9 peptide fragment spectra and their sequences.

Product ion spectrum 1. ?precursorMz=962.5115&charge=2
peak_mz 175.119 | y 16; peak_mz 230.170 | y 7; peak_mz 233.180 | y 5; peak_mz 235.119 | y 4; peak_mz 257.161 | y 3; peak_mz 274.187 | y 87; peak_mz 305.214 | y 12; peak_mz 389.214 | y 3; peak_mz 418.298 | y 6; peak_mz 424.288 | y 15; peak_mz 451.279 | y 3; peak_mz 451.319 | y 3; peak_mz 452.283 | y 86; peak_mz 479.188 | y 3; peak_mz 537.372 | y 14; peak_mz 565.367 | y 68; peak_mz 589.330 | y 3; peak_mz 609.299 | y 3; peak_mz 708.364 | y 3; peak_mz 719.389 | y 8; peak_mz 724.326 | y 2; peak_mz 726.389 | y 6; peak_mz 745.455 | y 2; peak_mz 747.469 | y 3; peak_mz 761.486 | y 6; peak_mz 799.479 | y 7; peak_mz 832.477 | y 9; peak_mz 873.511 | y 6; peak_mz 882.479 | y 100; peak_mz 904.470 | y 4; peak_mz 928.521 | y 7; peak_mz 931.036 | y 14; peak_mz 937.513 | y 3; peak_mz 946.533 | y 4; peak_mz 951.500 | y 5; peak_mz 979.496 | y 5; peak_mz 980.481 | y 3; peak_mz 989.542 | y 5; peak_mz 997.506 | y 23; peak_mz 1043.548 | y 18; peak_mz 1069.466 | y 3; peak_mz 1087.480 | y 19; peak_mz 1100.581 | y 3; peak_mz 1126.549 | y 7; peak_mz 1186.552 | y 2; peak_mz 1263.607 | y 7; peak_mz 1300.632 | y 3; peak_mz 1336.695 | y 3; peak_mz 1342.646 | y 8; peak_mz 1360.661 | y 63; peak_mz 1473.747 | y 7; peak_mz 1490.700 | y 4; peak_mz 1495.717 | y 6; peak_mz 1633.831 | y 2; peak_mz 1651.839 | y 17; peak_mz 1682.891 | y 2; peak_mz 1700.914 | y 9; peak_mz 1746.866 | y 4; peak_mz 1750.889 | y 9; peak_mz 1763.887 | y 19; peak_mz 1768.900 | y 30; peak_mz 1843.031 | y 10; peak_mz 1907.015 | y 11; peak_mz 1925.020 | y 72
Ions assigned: {"y1 +R": 175.119, "y2 +V": 274.187, "y3 +D": 389.214, "y5 +SI": 589.330, "y6 +H": 726.389, "y8 +GV": 882.479, "b1 +[+304.2071]-F": 452.283, "b2 +I": 565.367, "b4 +PH": 799.479, "b5 +E": 928.521, "y2-NH3": 257.161, "y9-NH3": 979.496, "y12-NH3": 1342.646, "b12-NH3": 1633.831, "a1": 424.288, "a2": 537.372, "internal-PH": 235.119, "intact tag": 305.214}
Best candidate: [+304.2071]-FIPHENGVHSIDVR
P(correct): 0.90
Modified residues: a TMTpro tag on the N-terminus
Residues the ladder does not order: P3-H4, G7-V8, S10-I11

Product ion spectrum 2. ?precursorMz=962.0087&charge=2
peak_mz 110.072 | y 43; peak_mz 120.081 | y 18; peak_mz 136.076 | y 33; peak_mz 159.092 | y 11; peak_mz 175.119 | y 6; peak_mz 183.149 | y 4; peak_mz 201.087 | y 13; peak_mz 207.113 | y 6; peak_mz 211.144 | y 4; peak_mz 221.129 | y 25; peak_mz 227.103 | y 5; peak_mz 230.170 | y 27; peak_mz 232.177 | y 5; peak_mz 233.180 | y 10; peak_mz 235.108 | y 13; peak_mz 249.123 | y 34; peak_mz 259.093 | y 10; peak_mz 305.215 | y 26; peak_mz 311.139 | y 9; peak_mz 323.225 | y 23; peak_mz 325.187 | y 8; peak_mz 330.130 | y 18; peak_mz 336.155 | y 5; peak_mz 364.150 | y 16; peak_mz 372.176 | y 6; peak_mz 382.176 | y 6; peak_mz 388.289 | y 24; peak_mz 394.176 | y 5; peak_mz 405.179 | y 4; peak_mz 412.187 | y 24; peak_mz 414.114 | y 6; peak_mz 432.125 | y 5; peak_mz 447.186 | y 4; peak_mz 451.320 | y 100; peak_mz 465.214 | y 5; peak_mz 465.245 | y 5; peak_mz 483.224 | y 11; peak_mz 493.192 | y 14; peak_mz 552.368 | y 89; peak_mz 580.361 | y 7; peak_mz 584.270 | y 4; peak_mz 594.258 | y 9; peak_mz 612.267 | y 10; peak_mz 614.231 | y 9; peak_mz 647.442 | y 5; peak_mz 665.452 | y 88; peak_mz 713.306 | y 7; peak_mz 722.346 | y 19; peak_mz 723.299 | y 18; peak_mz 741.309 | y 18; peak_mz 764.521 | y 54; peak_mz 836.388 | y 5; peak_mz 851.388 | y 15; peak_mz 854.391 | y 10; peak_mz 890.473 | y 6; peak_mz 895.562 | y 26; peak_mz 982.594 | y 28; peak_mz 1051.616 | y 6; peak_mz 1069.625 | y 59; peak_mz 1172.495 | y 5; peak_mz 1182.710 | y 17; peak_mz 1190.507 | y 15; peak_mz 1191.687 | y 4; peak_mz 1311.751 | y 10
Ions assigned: {"y1 +K[+304.2071]": 451.320, "y2 +T": 552.368, "y3 +L": 665.452, "y4 +V": 764.521, "y5 +M": 895.562, "y6 +S": 982.594, "y7 +S": 1069.625, "y8 +I": 1182.710, "y9 +E": 1311.751, "b2 +TF": 249.123, "b3 +Y": 412.187, "b4 +A": 483.224, "b5 +E": 612.267, "b6 +E": 741.309, "b7 +I": 854.391, "y3-H2O": 647.442, "y7-H2O": 1051.616, "b3-H2O": 394.176, "b4-H2O": 465.214, "b5-H2O": 594.258, "b6-H2O": 723.299, "b7-H2O": 836.388, "a2": 221.129, "a5": 584.270, "internal-AE": 201.087, "internal-YA-CO": 207.113, "internal-YA": 235.108, "internal-EE": 259.093, "internal-FY": 311.139, "internal-AEE": 330.130, "internal-YAE": 364.150, "internal-EEI": 372.176, "internal-FYA": 382.176, "internal-SSMV": 405.179, "internal-YAEE": 493.192, "imm. F": 120.081, "imm. Y": 136.076, "intact tag": 305.215}
Best candidate: TFYAEEISSMVLTK[+304.2071]
P(correct): 0.99
Modified residues: a TMTpro tag on K14
Residues the ladder does not order: T1-F2

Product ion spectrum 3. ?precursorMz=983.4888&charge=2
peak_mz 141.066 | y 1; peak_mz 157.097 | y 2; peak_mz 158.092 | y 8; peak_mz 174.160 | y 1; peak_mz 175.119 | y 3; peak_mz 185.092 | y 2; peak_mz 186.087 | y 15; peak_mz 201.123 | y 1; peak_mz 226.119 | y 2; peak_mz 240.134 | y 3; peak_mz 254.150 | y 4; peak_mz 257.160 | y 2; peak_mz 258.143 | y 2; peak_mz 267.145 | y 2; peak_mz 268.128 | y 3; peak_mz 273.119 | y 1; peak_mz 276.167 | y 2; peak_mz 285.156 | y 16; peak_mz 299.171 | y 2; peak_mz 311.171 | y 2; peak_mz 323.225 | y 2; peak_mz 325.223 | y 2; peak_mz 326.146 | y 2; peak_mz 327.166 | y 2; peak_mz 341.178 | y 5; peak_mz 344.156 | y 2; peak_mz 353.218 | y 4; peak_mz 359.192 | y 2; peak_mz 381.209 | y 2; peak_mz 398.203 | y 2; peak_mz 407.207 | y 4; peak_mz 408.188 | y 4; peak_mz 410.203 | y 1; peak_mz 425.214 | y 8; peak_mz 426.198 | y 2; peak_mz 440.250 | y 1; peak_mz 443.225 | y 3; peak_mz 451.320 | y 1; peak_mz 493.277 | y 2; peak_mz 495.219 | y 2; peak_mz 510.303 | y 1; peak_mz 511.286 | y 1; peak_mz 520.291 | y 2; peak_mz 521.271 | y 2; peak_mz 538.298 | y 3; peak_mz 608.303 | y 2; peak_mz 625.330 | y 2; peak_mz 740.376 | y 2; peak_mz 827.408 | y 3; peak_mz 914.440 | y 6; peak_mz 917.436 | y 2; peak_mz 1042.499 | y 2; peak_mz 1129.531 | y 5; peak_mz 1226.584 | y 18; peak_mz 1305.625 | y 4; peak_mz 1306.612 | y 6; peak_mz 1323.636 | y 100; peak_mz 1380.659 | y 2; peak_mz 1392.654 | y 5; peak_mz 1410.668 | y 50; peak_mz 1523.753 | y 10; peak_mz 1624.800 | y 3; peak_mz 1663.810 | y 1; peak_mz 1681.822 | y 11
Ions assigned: {"y1 +R": 175.119, "y2 +T": 276.167, "y3 +M": 407.207, "y4 +I": 520.291, "y6 +GY": 740.376, "y7 +S": 827.408, "y8 +S": 914.440, "y9 +Q": 1042.499, "y10 +S": 1129.531, "y12 +PP": 1323.636, "y13 +S": 1410.668, "y14 +I": 1523.753, "y15 +T": 1624.800, "y16 +G": 1681.822, "b2 +NA": 186.087, "b3 +V": 285.156, "b5 +GT": 443.225, "y12-H2O": 1305.625, "y12-NH3": 1306.612, "y13-H2O": 1392.654, "y16-H2O": 1663.810, "b3-H2O": 267.145, "b3-NH3": 268.128, "b5-H2O": 425.214, "b5-NH3": 426.198, "b6-H2O": 538.298, "b7-H2O": 625.330, "a2": 158.092, "a3": 257.160, "internal-VG": 157.097, "internal-SP": 185.092, "internal-IS": 201.123, "internal-VGT-H2O": 240.134, "internal-VGT": 258.143, "internal-GTIS": 359.192, "internal-PPSQ": 410.203}
Best candidate: NAVGTISPPSQSSGYIMTR
P(correct): 0.99
Modified residues: none
Residues the ladder does not order: N1-A2, G14-Y15

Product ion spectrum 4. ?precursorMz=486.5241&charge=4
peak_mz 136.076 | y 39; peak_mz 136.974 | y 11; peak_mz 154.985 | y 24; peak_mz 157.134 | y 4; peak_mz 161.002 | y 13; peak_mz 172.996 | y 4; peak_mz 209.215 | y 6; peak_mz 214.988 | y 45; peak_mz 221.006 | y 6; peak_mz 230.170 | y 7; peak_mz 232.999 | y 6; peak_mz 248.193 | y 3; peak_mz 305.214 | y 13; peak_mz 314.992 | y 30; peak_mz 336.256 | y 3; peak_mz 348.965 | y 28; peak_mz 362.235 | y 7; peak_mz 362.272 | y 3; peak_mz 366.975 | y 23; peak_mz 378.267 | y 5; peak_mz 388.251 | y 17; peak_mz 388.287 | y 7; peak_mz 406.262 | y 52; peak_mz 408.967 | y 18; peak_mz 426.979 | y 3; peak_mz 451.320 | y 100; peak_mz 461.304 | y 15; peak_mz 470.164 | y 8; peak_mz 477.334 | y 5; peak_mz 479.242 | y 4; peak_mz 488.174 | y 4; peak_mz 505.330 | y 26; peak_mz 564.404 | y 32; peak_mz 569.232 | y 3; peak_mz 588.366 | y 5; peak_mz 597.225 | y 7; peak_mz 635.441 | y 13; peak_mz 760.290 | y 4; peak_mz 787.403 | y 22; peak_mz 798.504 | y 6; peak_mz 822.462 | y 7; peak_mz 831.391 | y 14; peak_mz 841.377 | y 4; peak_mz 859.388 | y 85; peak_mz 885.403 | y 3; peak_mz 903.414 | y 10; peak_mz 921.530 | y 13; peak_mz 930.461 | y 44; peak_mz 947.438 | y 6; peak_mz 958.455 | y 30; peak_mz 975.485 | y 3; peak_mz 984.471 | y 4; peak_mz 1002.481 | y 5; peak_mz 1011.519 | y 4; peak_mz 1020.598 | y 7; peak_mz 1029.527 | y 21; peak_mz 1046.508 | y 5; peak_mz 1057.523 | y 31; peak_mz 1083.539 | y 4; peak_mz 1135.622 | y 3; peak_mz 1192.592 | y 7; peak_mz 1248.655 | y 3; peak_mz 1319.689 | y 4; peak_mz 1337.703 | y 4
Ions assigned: {"y1 +K[+304.2071]": 451.320, "y2 +L": 564.404, "y3 +A": 635.441, "y4 +Y": 798.504, "y7 +D[+23.9581]VV": 1135.622, "y9 +AM": 1337.703, "b1 +[+304.2071]-T": 406.262, "b2 +V": 505.330, "b6": 947.438, "b7 +V": 1046.508, "y8-H2O": 1248.655, "y9-H2O": 1319.689, "b3-H2O": 588.366, "a1": 378.267, "a2": 477.334, "imm. Y": 136.076, "intact tag": 305.214}
Best candidate: [+304.2071]-TVTAMDVVYALK[+304.2071] with an aluminium ion in place of three protons (+23.958 Da) (unlocalised)
P(correct): 0.90

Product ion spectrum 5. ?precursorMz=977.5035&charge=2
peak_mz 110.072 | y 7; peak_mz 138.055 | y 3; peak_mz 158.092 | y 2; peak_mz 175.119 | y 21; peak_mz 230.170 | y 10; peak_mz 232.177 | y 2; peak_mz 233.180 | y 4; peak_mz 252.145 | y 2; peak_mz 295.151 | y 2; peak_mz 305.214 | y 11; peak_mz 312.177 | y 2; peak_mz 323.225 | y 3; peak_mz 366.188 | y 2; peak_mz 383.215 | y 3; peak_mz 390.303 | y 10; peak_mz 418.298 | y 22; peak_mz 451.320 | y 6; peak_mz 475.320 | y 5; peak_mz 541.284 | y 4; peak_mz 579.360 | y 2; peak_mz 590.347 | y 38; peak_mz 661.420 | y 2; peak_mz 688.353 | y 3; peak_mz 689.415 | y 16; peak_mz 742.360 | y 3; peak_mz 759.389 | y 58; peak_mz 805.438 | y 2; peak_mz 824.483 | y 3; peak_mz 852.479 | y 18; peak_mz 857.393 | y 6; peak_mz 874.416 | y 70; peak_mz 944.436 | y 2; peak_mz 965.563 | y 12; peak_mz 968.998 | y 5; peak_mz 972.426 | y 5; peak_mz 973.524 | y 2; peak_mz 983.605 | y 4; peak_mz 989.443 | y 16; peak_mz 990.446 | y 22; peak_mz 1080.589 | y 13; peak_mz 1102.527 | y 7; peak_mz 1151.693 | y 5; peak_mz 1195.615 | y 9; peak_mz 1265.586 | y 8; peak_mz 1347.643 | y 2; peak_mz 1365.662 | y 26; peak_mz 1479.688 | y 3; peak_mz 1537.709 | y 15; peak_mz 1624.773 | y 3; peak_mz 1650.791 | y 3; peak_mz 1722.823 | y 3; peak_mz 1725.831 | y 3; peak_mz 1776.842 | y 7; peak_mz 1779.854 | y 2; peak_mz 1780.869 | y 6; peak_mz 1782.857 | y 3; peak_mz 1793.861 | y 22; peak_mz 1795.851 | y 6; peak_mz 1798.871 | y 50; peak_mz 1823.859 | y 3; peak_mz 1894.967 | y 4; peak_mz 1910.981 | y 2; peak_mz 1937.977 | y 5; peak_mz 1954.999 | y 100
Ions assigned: {"y1 +R": 175.119, "y2 +H": 312.177, "y3 +A": 383.215, "y5 +GT": 541.284, "y6 +F": 688.353, "y7 +A": 759.389, "y8 +D": 874.416, "y9 +N[+0.9840]": 989.443, "y10 +I": 1102.527, "y11 +Y": 1265.586, "y13 +DV": 1479.688, "b1 +[+304.2071]-L": 418.298, "b2 +G": 475.320, "b3 +D": 590.347, "b4 +V": 689.415, "b5 +Y": 852.479, "b6 +I": 965.563, "b7 +N[+0.9840]": 1080.589, "b8 +D": 1195.615, "y1-NH3": 158.092, "y2-NH3": 295.151, "y3-NH3": 366.188, "y7-NH3": 742.360, "y8-NH3": 857.393, "y12-NH3": 1347.643, "a1": 390.303, "a4": 661.420, "a5": 824.483, "precursor-NH3(2+)": 968.998, "imm. H": 110.072, "intact tag": 305.214}
Best candidate: [+304.2071]-LGDVYIN[+0.9840]DAFGTAHR
P(correct): 0.99
Modified residues: a TMTpro tag on the N-terminus and deamidation on N7
Residues the ladder does not order: G11-T12

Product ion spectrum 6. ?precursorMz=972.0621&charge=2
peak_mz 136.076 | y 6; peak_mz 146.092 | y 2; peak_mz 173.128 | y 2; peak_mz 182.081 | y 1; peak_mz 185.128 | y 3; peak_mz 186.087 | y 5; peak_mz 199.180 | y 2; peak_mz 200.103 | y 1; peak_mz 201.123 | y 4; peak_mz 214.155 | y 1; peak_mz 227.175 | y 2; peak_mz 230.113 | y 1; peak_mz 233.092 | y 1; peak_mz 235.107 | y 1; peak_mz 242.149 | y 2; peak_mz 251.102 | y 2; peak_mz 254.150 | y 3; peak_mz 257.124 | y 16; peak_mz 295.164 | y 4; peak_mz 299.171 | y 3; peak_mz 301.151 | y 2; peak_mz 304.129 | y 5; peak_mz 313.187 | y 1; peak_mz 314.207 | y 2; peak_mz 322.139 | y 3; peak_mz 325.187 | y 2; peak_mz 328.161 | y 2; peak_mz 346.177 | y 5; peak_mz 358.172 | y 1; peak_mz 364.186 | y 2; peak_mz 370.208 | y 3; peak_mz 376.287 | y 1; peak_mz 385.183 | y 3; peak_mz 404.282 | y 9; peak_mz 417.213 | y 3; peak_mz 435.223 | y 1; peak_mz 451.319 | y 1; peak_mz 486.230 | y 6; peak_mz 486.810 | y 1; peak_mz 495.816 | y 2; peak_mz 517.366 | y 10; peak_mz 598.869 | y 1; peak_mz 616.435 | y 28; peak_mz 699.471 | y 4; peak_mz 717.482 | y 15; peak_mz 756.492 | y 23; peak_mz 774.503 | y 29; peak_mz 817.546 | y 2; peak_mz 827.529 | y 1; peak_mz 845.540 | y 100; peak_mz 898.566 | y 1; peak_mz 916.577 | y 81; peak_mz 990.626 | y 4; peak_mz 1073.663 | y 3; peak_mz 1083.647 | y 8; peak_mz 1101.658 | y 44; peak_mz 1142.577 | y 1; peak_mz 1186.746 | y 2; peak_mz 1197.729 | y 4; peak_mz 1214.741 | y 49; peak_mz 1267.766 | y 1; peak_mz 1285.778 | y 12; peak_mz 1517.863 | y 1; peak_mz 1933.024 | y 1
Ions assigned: {"y1 +Y": 182.081, "y2 +L": 295.164, "b1 +[+304.2071]-V": 404.282, "b2 +L": 517.366, "b3 +V": 616.435, "b4 +T": 717.482, "b5 +G": 774.503, "b6 +A": 845.540, "b7 +A": 916.577, "b9 +GQ": 1101.658, "b10 +I": 1214.741, "b11 +A": 1285.778, "b4-H2O": 699.471, "b5-H2O": 756.492, "b6-H2O": 827.529, "b7-H2O": 898.566, "b9-H2O": 1083.647, "b11-H2O": 1267.766, "b13-H2O": 1517.863, "a1": 376.287, "a6": 817.546, "a9": 1073.663, "a10": 1186.746, "internal-VT-CO": 173.128, "internal-IA": 185.128, "internal-GQ": 186.087, "internal-LL-CO": 199.180, "internal-GAA": 200.103, "internal-VT": 201.123, "internal-QI-CO": 214.155, "internal-LL": 227.175, "internal-TGA": 230.113, "internal-YS-H2O": 233.092, "internal-AY": 235.107, "internal-QI": 242.149, "internal-YS": 251.102, "internal-AGQ": 257.124, "internal-GQI": 299.171, "internal-TGAA": 301.151, "internal-AYS-H2O": 304.129, "internal-QIA": 313.187, "internal-LVT": 314.207, "internal-AYS": 322.139, "internal-AAGQ": 328.161, "internal-YSL-H2O": 346.177, "internal-YSL": 364.186, "internal-AGQI": 370.208, "internal-IAYS": 435.223, "imm. Y": 136.076}
Best candidate: [+304.2071]-VLVTGAAGQIAYSLLY
P(correct): 0.99
Modified residues: a TMTpro tag on the N-terminus
Specificity: one end was not made by the enzyme
Residues the ladder does not order: G8-Q9, Y12-L14

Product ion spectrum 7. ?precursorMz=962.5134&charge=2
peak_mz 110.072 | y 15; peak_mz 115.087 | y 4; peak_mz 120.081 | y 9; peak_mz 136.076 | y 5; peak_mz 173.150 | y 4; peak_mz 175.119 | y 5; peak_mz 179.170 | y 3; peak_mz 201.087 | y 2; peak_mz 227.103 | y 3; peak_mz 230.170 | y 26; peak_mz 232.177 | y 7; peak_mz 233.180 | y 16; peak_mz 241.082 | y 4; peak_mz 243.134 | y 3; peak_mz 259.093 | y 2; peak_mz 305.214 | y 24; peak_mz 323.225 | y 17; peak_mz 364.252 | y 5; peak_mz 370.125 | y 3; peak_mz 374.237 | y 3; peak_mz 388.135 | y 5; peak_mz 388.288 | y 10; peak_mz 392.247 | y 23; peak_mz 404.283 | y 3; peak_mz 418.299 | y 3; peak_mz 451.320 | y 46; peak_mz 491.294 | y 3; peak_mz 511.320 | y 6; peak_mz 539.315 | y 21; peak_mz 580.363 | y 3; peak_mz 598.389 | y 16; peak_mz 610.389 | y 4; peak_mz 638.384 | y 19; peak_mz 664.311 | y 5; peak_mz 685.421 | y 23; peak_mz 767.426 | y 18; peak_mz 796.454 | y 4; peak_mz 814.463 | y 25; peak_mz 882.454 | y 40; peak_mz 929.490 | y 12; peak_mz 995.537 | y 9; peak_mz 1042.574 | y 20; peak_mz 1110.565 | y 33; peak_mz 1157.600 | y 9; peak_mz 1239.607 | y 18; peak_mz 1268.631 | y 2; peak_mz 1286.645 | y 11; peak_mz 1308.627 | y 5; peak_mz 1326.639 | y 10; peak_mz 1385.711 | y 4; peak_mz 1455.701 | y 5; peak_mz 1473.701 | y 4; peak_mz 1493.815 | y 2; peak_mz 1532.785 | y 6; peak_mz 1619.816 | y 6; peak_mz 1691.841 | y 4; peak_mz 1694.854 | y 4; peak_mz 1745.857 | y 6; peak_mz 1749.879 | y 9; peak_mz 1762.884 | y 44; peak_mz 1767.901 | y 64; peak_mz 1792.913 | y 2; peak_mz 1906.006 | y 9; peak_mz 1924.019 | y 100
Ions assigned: {"y1 +K[+304.2071]": 451.320, "y2 +F": 598.389, "y3 +S": 685.421, "y4 +E": 814.463, "y5 +D": 929.490, "y6 +L": 1042.574, "y7 +D": 1157.600, "y8 +E": 1286.645, "y9 +V": 1385.711, "y10 +F": 1532.785, "b1 +[+304.2071]-S": 392.247, "b2 +F": 539.315, "b3 +V": 638.384, "b4 +E": 767.426, "b5 +D": 882.454, "b6 +L": 995.537, "b7 +D": 1110.565, "b8 +E": 1239.607, "b9 +S": 1326.639, "b10 +F": 1473.701, "y4-H2O": 796.454, "y8-H2O": 1268.631, "b9-H2O": 1308.627, "b10-H2O": 1455.701, "a1": 364.252, "a2": 511.320, "a3": 610.389, "precursor": 1924.019, "imm. F": 120.081, "intact tag": 305.214}
Best candidate: [+304.2071]-SFVEDLDESFK[+304.2071]
P(correct): 0.99
Modified residues: a TMTpro tag on the N-terminus and a TMTpro tag on K11
Specificity: one end was not made by the enzyme
Residues the ladder does not order: none

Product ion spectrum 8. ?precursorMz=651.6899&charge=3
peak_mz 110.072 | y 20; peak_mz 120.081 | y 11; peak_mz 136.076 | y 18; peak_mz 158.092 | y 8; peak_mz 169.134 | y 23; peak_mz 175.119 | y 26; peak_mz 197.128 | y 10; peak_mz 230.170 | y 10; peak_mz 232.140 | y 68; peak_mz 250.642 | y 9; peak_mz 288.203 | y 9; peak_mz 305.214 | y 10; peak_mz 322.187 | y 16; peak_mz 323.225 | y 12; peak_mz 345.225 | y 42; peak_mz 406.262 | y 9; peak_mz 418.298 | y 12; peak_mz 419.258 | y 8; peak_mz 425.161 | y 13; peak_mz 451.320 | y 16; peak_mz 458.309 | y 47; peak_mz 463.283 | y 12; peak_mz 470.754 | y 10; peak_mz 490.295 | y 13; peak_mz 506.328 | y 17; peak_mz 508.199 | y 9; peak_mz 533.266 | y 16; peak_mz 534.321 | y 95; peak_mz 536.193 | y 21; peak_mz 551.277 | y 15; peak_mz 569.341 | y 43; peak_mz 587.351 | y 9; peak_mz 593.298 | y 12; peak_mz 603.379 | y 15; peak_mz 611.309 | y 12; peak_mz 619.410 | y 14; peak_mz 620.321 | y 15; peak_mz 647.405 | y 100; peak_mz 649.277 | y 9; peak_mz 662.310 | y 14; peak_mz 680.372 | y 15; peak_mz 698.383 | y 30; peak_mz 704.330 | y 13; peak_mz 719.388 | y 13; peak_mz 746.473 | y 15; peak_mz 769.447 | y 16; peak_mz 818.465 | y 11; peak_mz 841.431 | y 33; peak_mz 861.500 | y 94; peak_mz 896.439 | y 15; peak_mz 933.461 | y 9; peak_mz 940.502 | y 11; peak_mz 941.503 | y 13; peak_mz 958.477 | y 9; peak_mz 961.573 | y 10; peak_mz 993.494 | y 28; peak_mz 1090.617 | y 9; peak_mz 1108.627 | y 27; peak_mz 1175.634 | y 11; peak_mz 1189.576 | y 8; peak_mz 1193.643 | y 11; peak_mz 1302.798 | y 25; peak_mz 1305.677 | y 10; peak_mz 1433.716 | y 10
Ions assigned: {"y1 +R": 175.119, "y2 +G": 232.140, "y3 +L": 345.225, "y4 +L": 458.309, "y5 +E[+23.9581]": 611.309, "y8 +VGE": 896.439, "y9 +P": 993.494, "b1 +[+304.2071]-T": 406.262, "b2 +G": 463.283, "b3 +A": 534.321, "b4 +I": 647.405, "b5 +V": 746.473, "b6 +D": 861.500, "y1-NH3": 158.092, "y5-H2O": 593.298, "y11-H2O": 1189.576, "a3": 506.328, "a4": 619.410, "internal-VP-CO": 169.134, "internal-VP": 197.128, "internal-PVGEE[+23.9581]": 536.193, "internal-PVGEE[+23.9581]L": 649.277, "intact tag": 305.214}
Best candidate: [+304.2071]-TGAIVDVPVGEELLGR and an aluminium ion in place of three protons (+23.958 Da), position not fixed by the fragments
P(correct): 0.90

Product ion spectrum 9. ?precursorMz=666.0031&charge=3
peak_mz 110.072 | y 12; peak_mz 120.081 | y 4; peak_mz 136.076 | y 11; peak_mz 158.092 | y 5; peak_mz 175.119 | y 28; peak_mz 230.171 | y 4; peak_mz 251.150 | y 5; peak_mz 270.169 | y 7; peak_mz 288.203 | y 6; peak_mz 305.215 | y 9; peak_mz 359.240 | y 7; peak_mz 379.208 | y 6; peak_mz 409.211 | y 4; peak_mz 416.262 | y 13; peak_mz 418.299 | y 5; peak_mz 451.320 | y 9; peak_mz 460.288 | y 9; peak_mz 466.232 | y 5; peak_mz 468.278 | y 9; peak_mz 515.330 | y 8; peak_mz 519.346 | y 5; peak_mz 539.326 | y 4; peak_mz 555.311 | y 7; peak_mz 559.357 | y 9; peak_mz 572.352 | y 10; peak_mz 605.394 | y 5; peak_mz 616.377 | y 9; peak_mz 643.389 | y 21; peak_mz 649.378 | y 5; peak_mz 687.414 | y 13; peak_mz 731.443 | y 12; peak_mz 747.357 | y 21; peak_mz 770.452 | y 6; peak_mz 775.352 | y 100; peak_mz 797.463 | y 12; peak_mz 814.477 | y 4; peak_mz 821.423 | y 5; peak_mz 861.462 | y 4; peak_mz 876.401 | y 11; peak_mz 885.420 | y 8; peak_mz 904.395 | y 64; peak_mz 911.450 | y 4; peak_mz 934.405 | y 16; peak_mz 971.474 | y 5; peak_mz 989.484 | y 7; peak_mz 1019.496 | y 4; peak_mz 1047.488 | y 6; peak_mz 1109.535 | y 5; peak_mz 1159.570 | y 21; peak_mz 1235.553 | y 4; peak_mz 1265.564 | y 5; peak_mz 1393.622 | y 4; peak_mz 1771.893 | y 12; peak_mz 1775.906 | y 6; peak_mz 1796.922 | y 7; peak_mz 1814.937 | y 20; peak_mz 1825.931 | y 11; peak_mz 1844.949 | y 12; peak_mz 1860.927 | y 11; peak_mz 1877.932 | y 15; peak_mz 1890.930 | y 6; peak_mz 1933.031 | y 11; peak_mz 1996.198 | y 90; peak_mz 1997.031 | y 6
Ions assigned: {"y1 +R": 175.119, "y2 +L": 288.203, "y3 +A": 359.240, "y4 +T": 460.288, "y5 +V": 559.357, "y7 +AT": 731.443, "b1 +[+304.2071]-Y": 468.278, "b2 +S": 555.311, "b5 +PEE[+23.9581]": 934.405, "b6 +I": 1047.488, "b8 +AM[+15.9949]": 1265.564, "y1-NH3": 158.092, "y8-CH4SO": 814.477, "a6": 1019.496, "imm. Y": 136.076, "intact tag": 305.215}
Best candidate: [+304.2071]-YSPEEIAM[+15.9949]ATVTALR and an aluminium ion in place of three protons (+23.958 Da), position not fixed by the fragments
P(correct): 0.90

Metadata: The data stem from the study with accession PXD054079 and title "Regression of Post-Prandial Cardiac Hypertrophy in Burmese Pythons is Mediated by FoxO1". The biological source of the sample is Python bivittatus. Protease used: trypsin. Instrument: Q Exactive HF-X. Fragments with a clear isotope pattern were recalculated as singly charged ions.